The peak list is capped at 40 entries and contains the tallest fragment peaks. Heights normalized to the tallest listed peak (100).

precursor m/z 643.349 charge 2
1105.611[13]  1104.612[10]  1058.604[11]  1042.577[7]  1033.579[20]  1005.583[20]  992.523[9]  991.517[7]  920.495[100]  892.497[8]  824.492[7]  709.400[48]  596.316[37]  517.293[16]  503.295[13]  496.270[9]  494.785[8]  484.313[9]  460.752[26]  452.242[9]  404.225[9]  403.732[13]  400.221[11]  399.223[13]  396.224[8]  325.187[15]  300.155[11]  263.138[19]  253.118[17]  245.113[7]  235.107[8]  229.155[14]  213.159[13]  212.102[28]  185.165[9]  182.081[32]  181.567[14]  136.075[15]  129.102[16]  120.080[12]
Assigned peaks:
y1	182.081
y2	253.118
b5	596.316
b6	709.400
b7 2+	403.732
b8	920.495
b8 2+	460.752
b9	1033.579
b9 2+	517.293
b10	1104.612
y2-H2O	235.107
b8-NH3 2+	452.242
a8	892.497
a9	1005.583
int(PN)	212.102
int(LPN)	325.187
int(PNLA)	396.224
Imm-Y	136.075
b10 isotope	1105.611
Assignment: LNRPDLPNLAY
Estimated confidence: 99%
Intensity explained: 66%; Backbone bonds with an ion: 6 of 10; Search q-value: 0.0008; Neutral mass: 1284.683 Da

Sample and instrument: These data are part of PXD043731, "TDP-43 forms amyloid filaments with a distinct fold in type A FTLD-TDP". The sample derives from Homo sapiens. enzyme=chymotrypsin. Fragmentation: HCD; instrument: Orbitrap Eclipse.